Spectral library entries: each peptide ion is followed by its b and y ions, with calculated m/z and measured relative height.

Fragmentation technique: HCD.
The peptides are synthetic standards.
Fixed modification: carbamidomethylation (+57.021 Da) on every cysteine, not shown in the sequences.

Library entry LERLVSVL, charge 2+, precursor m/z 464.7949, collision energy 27
{132.102, 59.6} [y1]|{231.170, 12.1} [y2]|
{243.134, 2.1} [b2]|{306.197, 1.2} [b5(2+)]|
{318.202, 1.4} [y3]|{349.713, 7.5} [b6(2+)]|
{399.235, 5.6} [b3]|{512.319, 6.0} [b4]|
{611.388, 26.1} [b5]|{686.456, 5.7} [y6]|
{698.420, 90.4} [b6]|{797.488, 100.0} [b7]|
{815.499, 4.6} [y7]

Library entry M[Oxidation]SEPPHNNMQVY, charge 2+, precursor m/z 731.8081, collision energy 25
{182.081, 18.5} [y1]|{235.075, 40.1} [b2]|
{281.150, 33.1} [y2]|{364.117, 42.0} [b3]|
{409.208, 4.7} [y3]|{461.170, 1.8} [b4]|
{462.187, 9.5} [b8(2+)]|{527.708, 19.7} [b9(2+)]|
{591.737, 100.0} [b10(2+)]|{641.271, 38.5} [b11(2+)]|
{695.282, 3.2} [b6]|{809.325, 2.6} [b7]|
{905.393, 5.2} [y7]|{923.368, 8.1} [b8]|
{1002.446, 2.6} [y8]|{1054.408, 31.7} [b9]|
{1099.499, 43.5} [y9]|{1182.467, 52.8} [b10]|
{1228.542, 2.8} [y10]|{1281.535, 6.3} [b11]|
{1315.574, 1.1} [y11]

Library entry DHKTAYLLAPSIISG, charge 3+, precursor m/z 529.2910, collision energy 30
{163.071, 100.0} [y2]|{253.093, 7.9} [b2]|
{276.155, 8.8} [y3]|{358.672, 1.0} [b6(2+)]|
{381.188, 1.4} [b3]|{415.214, 2.8} [b7(2+)]|
{471.756, 8.2} [b8(2+)]|{507.274, 45.1} [b9(2+)]|
{553.273, 3.4} [b5]|{555.801, 9.4} [b10(2+)]|
{573.324, 1.7} [y6]|{599.317, 39.4} [b11(2+)]|
{655.859, 15.4} [b12(2+)]|{712.401, 4.1} [b13(2+)]|
{716.336, 5.0} [b6]|{829.420, 10.5} [b7]|
{942.504, 19.6} [b8]|{1013.541, 43.2} [b9]|
{1197.626, 5.3} [b11]|{1310.710, 4.5} [b12]

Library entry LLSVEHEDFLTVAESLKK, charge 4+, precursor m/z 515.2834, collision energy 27
{147.113, 3.9} [y1]|{159.113, 5.1} [y4(3+)]|
{227.175, 21.1} [b2]|{238.166, 0.7} [y4(2+)]|
{275.208, 2.2} [y2]|{302.687, 0.5} [y5(2+)]|
{314.207, 1.0} [b3]|{338.205, 6.6} [y6(2+)]|
{387.740, 7.6} [y7(2+)]|{388.292, 1.2} [y3]|
{438.263, 9.4} [y8(2+)]|{475.324, 7.7} [y4]|
{494.806, 2.3} [y9(2+)]|{506.272, 2.3} [y13(3+)]|
{535.761, 1.5} [b9(2+)]|{549.286, 3.9} [y14(3+)]|
{568.340, 0.7} [y10(2+)]|{582.309, 4.9} [y15(3+)]|
{592.303, 1.2} [b10(2+)]|{604.366, 15.1} [y5]|
{611.319, 100.0} [y16(3+)]|{625.853, 1.4} [y11(2+)]|
{642.827, 2.0} [b11(2+)]|{649.014, 30.5} [y17(3+)]|
{675.404, 37.9} [y6]|{690.374, 2.7} [y12(2+)]|
{758.904, 5.5} [y13(2+)]|{774.472, 15.6} [y7]|
{823.425, 6.7} [y14(2+)]|{872.959, 2.1} [y15(2+)]|
{875.520, 16.7} [y8]|{916.475, 2.0} [y16(2+)]|
{988.604, 1.0} [y9]|{1070.515, 4.2} [b9]|
{1183.599, 0.9} [b10]|{1284.647, 0.4} [b11]

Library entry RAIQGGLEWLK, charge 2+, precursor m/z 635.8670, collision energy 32
{147.113, 37.8} [y1]|{260.197, 26.3} [y2]|
{292.169, 0.9} [b6(2+)]|{341.230, 2.5} [b3]|
{348.711, 1.6} [b7(2+)]|{413.233, 4.2} [b8(2+)]|
{446.276, 17.8} [y3]|{469.288, 4.4} [b4]|
{506.272, 7.4} [b9(2+)]|{526.310, 1.6} [b5]|
{562.814, 1.2} [b10(2+)]|{575.319, 2.6} [y4]|
{583.331, 8.1} [b6]|{696.415, 15.5} [b7]|
{745.424, 0.7} [y6]|{802.446, 2.2} [y7]|
{825.458, 100.0} [b8]|{930.504, 1.0} [y8]|
{1011.537, 55.8} [b9]|{1043.588, 0.8} [y9]|
{1114.625, 1.9} [y10]|{1124.621, 31.3} [b10]

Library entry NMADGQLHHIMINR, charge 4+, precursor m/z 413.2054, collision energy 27
{175.119, 15.5} [y1]|{201.627, 2.9} [y3(2+)]|
{246.091, 14.2} [b2]|{267.147, 2.8} [y4(2+)]|
{289.162, 35.3} [y2]|{307.501, 3.2} [y7(3+)]|
{323.689, 6.4} [y5(2+)]|{345.196, 3.4} [y8(3+)]|
{392.218, 26.1} [y6(2+)]|{402.246, 88.8} [y3]|
{406.889, 35.6} [y10(3+)]|{445.231, 41.6} [y11(3+)]|
{460.748, 55.7} [y7(2+)]|{468.910, 53.9} [y12(3+)]|
{512.591, 4.8} [y13(3+)]|{517.290, 42.9} [y8(2+)]|
{533.286, 64.3} [y4]|{581.319, 4.9} [y9(2+)]|
{609.830, 100.0} [y10(2+)]|{646.370, 33.2} [y5]|
{667.343, 92.2} [y11(2+)]|{702.862, 20.4} [y12(2+)]|
{783.429, 40.7} [y6]|{920.488, 10.5} [y7]

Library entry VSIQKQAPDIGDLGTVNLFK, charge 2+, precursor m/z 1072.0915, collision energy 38
{147.113, 65.5} [y1]|{187.108, 53.0} [b2]|
{294.181, 100.0} [y2]|{300.192, 9.9} [b3]|
{407.265, 36.6} [y3]|{428.250, 48.2} [b4]|
{521.308, 84.6} [y4]|{556.345, 14.3} [b5]|
{620.377, 46.3} [y5]|{626.830, 9.3} [b12(2+)]|
{684.404, 94.6} [b6]|{721.424, 27.3} [y6]|
{755.441, 71.5} [b7]|{778.446, 68.2} [y7]|
{891.530, 66.4} [y8]|{967.521, 8.7} [b9]|
{1063.578, 49.8} [y10]|{1176.662, 36.6} [y11]|
{1291.689, 9.5} [y12]|{1388.742, 88.0} [y13]|
{1459.779, 36.2} [y14]

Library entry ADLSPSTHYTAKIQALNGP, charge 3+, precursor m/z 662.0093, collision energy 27
{116.071, 100.0} [y1]|{173.092, 88.5} [y2]|
{187.071, 66.1} [b2]|{287.135, 12.2} [y3]|
{300.155, 60.0} [b3]|{387.187, 49.5} [b4]|
{471.256, 16.6} [y5]|{656.854, 12.7} [y12(2+)]|
{693.357, 9.7} [b13(2+)]|{750.894, 11.0} [y14(2+)]|
{757.386, 28.3} [b14(2+)]|{792.904, 19.4} [b15(2+)]|
{799.420, 74.0} [y15(2+)]|{842.936, 75.8} [y16(2+)]|
{849.446, 29.0} [b16(2+)]|{899.478, 48.4} [y17(2+)]|
{906.468, 17.3} [b17(2+)]|{934.979, 12.6} [b18(2+)]|
{1073.490, 11.3} [b10]|{1144.527, 8.4} [b11]

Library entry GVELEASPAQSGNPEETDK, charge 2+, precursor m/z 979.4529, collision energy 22
{147.113, 2.2} [y1]|{157.097, 3.1} [b2]|
{262.140, 4.1} [y2]|{286.140, 9.5} [b3]|
{363.187, 9.7} [y3]|{399.224, 7.4} [b4]|
{492.230, 5.3} [y4]|{528.266, 14.6} [b5]|
{599.304, 23.5} [b6]|{621.273, 0.5} [y5]|
{636.789, 3.3} [y12(2+)]|{680.305, 3.2} [y13(2+)]|
{686.336, 51.4} [b7]|{715.823, 1.3} [y14(2+)]|
{718.325, 28.3} [y6]|{780.345, 4.8} [y15(2+)]|
{783.388, 1.4} [b8]|{832.368, 3.9} [y7]|
{836.887, 13.9} [y16(2+)]|{854.425, 4.5} [b9]|
{889.390, 10.6} [y8]|{901.408, 7.8} [y17(2+)]|
{976.422, 21.0} [y9]|{982.484, 10.4} [b10]|
{1069.516, 6.7} [b11]|{1104.480, 6.2} [y10]|
{1126.537, 2.5} [b12]|{1175.517, 3.5} [y11]|
{1240.580, 15.6} [b13]|{1272.570, 100.0} [y12]|
{1337.633, 0.4} [b14]|{1359.602, 41.3} [y13]|
{1430.639, 25.2} [y14]|{1466.676, 3.1} [b15]|
{1559.682, 10.7} [y15]|{1595.718, 5.0} [b16]|
{1672.766, 1.3} [y16]|{1696.766, 1.7} [b17]|
{1811.793, 1.8} [b18]

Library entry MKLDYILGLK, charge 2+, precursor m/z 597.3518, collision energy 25
{147.113, 6.4} [y1]|{260.143, 37.6} [b2]|
{260.197, 1.6} [y2]|{317.218, 8.0} [y3]|
{373.227, 15.0} [b3]|{430.302, 6.5} [y4]|
{467.757, 0.2} [b8(2+)]|{467.784, 0.3} [y8(2+)]|
{488.254, 7.3} [b4]|{531.832, 35.9} [y9(2+)]|
{543.386, 4.0} [y5]|{651.317, 1.8} [b5]|
{706.450, 12.6} [y6]|{764.401, 2.5} [b6]|
{821.477, 31.4} [y7]|{877.485, 3.4} [b7]|
{934.561, 100.0} [y8]|{1047.591, 4.7} [b9]|
{1062.656, 9.9} [y9]

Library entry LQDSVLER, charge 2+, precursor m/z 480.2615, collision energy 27
{175.119, 5.5} [y1]|{242.150, 28.0} [b2]|
{258.661, 0.2} [y4(2+)]|{302.177, 0.4} [y5(2+)]|
{304.162, 5.4} [y2]|{357.177, 5.5} [b3]|
{417.246, 13.3} [y3]|{423.719, 7.7} [y7(2+)]|
{516.314, 5.8} [y4]|{543.277, 0.5} [b5]|
{603.346, 19.5} [y5]|{718.373, 100.0} [y6]|
{785.404, 0.2} [b7]|{846.432, 11.3} [y7]

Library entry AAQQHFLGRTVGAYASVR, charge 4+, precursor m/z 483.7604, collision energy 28
{136.074, 41.3} [Imm-Y]|{143.081, 24.6} [b2]|
{175.119, 9.9} [y1]|{181.113, 1.3} [y3(2+)]|
{216.632, 2.9} [y4(2+)]|{271.140, 2.4} [b3]|
{274.187, 4.7} [y2]|{298.164, 5.1} [y5(2+)]|
{361.219, 35.5} [y3]|{399.199, 0.8} [b4]|
{411.727, 0.8} [y8(2+)]|{422.895, 1.3} [b12(3+)]|
{432.257, 44.1} [y4]|{446.574, 1.8} [b13(3+)]|
{462.251, 1.9} [y9(2+)]|{466.261, 1.3} [y13(3+)]|
{500.928, 1.1} [b14(3+)]|{505.270, 1.6} [b9(2+)]|
{511.948, 21.7} [y14(3+)]|{536.258, 3.5} [b5]|
{540.301, 2.3} [y10(2+)]|{554.634, 5.0} [y15(3+)]|
{555.794, 3.3} [b10(2+)]|{568.812, 32.4} [y11(2+)]|
{586.641, 4.3} [b17(3+)]|{595.320, 13.1} [y5]|
{597.320, 23.2} [y16(3+)]|{605.328, 4.0} [b11(2+)]|
{620.999, 100.0} [y17(3+)]|{625.354, 41.1} [y12(2+)]|
{633.839, 27.4} [b12(2+)]|{666.357, 3.0} [y6]|
{669.357, 52.9} [b13(2+)]|{683.326, 1.9} [b6]|
{698.888, 41.8} [y13(2+)]|{723.378, 13.0} [y7]|
{750.889, 9.6} [b14(2+)]|{767.418, 33.0} [y14(2+)]|
{796.410, 1.1} [b7]|{822.447, 2.4} [y8]|
{831.447, 12.9} [y15(2+)]|{923.495, 1.7} [y9]